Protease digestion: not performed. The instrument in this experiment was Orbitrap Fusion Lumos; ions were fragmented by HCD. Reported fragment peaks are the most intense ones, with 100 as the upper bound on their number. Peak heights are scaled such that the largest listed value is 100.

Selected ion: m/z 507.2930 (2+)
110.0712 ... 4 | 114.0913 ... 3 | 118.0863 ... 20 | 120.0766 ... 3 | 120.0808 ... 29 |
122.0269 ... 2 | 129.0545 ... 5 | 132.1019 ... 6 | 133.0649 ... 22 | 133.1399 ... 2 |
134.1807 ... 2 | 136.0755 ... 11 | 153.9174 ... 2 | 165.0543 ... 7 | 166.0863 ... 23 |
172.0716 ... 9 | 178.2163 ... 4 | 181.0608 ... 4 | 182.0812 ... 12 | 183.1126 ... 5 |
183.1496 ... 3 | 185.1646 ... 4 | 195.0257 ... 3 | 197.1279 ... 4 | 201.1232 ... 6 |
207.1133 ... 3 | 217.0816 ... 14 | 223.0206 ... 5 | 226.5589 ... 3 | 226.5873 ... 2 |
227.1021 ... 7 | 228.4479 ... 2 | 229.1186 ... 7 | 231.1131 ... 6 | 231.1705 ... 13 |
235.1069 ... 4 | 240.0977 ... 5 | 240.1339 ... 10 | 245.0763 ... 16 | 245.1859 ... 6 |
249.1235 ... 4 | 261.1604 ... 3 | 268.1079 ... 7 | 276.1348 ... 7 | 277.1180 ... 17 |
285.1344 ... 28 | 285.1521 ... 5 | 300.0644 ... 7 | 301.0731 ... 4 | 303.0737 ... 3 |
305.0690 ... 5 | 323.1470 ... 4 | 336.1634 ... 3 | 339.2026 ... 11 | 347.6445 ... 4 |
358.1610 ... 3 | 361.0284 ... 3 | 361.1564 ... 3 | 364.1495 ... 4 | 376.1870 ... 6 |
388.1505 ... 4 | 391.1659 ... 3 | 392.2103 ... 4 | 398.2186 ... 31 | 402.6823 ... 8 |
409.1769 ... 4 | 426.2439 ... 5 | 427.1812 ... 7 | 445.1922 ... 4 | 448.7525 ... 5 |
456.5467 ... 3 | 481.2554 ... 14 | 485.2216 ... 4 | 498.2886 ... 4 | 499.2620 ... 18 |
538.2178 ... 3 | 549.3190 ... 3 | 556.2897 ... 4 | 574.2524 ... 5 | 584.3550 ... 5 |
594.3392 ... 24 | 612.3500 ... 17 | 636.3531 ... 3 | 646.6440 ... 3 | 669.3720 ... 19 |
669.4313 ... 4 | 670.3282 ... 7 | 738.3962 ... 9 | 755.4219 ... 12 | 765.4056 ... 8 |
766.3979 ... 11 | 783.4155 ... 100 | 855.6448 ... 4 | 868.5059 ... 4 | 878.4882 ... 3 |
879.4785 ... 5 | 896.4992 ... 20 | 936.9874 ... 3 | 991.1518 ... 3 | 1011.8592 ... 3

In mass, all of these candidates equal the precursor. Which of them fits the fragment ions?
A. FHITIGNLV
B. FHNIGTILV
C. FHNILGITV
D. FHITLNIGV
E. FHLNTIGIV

Answer: A (FHITIGNLV). Matched b and y ions stand at 11 for A, 8 for B, 4 for C, 7 for D and 8 for E.

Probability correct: 0.99
Peak assignments:
imm(H) 110.0712
y1 118.0863
imm(F) 120.0808
int(GN) 172.0716
y2 231.1705
b2 285.1344
b7²⁺ 392.2103
b3 398.2186
b8²⁺ 448.7525
b4-H2O 481.2554
precursor-H2O²⁺ 498.2886
b4 499.2620
a5 584.3550
b5-H2O 594.3392
b5 612.3500
b6 669.3720
a7 755.4219
b7-H2O 765.4056
b7 783.4155
a8 868.5059
b8-H2O 878.4882
b8-NH3 879.4785
b8 896.4992